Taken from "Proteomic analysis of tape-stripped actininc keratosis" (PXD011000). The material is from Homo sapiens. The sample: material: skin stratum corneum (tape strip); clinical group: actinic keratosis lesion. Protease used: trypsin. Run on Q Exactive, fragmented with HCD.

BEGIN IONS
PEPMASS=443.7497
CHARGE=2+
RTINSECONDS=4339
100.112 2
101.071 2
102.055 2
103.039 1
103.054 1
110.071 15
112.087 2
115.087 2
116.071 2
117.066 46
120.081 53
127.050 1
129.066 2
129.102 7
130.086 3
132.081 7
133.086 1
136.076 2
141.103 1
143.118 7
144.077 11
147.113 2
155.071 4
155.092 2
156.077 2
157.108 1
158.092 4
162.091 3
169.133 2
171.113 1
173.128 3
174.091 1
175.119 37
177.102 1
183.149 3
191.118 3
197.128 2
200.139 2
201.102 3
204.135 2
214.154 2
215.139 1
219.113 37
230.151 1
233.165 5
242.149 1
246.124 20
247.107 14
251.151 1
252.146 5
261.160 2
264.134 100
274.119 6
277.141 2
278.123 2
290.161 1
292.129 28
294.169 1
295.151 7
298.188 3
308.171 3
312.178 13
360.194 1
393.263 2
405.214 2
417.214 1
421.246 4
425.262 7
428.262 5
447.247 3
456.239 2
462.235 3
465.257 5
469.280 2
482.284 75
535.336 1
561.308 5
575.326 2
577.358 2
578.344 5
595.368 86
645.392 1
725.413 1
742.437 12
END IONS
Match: (cam)-SFLGIHR [0.85]
Modified residues: carbamidomethylation on the N-terminus
Molecular formula: C40H63N13O10
Theoretical neutral mass: 885.4821 Da
Precursor error: +3.1 ppm
Explained intensity: 73%
Cleavages seen: 6 of 6
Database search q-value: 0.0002
Species: Homo sapiens
Residues the ladder does not order: none
Fragment assignments: 110.071 H immonium; 112.087 R-17 immonium; 117.066 a1; 120.081 F immonium; 143.118 int. LG-28; 157.108 y1-18; 158.092 y1-17; 171.113 int. LG; 175.119 y1; 233.165 int. FL-28; 251.151 int. IH; 261.160 int. FL; 264.134 a2; 274.119 b2-18; 292.129 b2; 294.169 y2-18; 295.151 y2-17; 298.188 y5^2+; 308.171 int. GIH; 312.178 y2; 405.214 b3; 425.262 y3; 462.235 b4; 465.257 y4-17; 482.284 y4; 578.344 y5-17; 595.368 y5; 725.413 y6-17; 742.437 y6